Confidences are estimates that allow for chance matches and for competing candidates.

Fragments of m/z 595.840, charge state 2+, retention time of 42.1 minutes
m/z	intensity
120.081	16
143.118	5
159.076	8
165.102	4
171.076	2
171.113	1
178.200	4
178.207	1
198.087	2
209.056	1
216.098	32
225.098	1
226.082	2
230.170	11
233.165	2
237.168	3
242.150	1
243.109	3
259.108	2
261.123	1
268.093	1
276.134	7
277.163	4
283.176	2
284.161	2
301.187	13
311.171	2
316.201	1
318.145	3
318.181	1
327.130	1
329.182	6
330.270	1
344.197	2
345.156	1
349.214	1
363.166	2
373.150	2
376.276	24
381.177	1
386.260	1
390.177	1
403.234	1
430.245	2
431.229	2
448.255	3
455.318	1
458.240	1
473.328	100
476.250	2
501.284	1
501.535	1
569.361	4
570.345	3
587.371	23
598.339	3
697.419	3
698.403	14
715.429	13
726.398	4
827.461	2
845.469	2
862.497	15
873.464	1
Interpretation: SAGLFQNPK(tmt)
ID confidence: almost certain
Modified residues: a TMT 6/10/11-plex tag on K9
Elemental formula: C51[13C]4H88N13[15N]O15
Calculated mass: 1189.6658 Da
Matched intensity: 83%
Bond coverage: 7 of 8
From protein: Copper chaperone for superoxide dismutase (Ccs, Q9WU84)
Measured neutral mass: 1189.665 Da
What each peak is: [(120.081, "imm F"), (143.118, "internal-GL-CO"), (159.076, "b(2)"), (171.113, "internal-GL"), (198.087, "b(3)-H2O"), (216.098, "b(3)"), (230.170, "tag ion"), (242.150, "internal-AGL"), (243.109, "internal-QN"), (276.134, "internal-FQ"), (301.187, "a(4)"), (311.171, "b(4)-H2O"), (318.181, "internal-GLF"), (329.182, "b(4)"), (376.276, "y(1)"), (390.177, "internal-FQN"), (448.255, "a(5)"), (455.318, "y(2)-H2O"), (458.240, "b(5)-H2O"), (473.328, "y(2)"), (476.250, "b(5)"), (569.361, "y(3)-H2O"), (570.345, "y(3)-NH3"), (587.371, "y(3)"), (697.419, "y(4)-H2O"), (698.403, "y(4)-NH3"), (715.429, "y(4)"), (845.469, "y(5)-NH3"), (862.497, "y(5)")]

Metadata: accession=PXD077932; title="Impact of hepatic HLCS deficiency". The sample was prepared from Mus musculus. Recorded for this sample: run type: fraction series; material: liver; genotype: Hlcs floxed; time: 24 h fasted; tmt mix: eGFP-injected control and iCre-injected Hlcs liver knockout; fraction: 13. The protease used was trypsin. Data were collected with HCD fragmentation on Orbitrap Fusion Lumos.